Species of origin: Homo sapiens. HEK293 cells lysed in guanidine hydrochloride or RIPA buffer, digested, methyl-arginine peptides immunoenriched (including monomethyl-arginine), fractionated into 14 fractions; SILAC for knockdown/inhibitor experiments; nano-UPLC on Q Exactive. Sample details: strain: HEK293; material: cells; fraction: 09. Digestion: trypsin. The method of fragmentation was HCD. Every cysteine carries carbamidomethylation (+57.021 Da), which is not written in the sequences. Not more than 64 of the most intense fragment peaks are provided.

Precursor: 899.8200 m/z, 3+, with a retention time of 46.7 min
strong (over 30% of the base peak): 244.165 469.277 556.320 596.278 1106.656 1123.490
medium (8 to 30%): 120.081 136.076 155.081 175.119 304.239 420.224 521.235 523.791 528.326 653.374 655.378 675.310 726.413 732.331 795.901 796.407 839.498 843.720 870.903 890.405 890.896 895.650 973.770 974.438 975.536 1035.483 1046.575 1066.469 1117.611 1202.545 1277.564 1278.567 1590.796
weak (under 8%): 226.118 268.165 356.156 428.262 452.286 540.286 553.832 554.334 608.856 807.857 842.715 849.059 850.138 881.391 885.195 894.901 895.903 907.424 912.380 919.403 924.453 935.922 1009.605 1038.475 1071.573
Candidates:
1. RATVQPPPQAAGSSNQPGLLASVPQPK isolated at M+1 - 80%
2. RATVQPPPQAAGSSN[Deamidated]QPGLLASVPQPK - 5%
From protein: AP2-associated protein kinase 1 (AAK1, Q2M2I8)
Protein positions: 393-419
Protein's organism: Homo sapiens
Neutral mass: 2696.438 Da (M+1 peak)
Fragment annotation under the best match:
155.08 → int(PG)
226.12 → int(QP)
244.17 → y(2)
268.17 → int(PGL)
420.22 → int(QPPP)
428.26 → b(4)
452.29 → int(PGLLA)
469.28 → y(4)
523.79 → b(10)²⁺
528.33 → a(5)
553.83 → y(11)²⁺
554.33 → y(11)²⁺ iso1
556.32 → b(5)
608.86 → y(12)-H2O²⁺
653.37 → b(6)
655.38 → y(6)
726.41 → y(7)
795.90 → b(16)²⁺
796.41 → b(16)²⁺ iso1
839.50 → y(8)
975.54 → b(9)
1009.61 → y(10)
1046.58 → b(10)
1106.66 → y(11)
1117.61 → b(11)
1590.80 → b(16)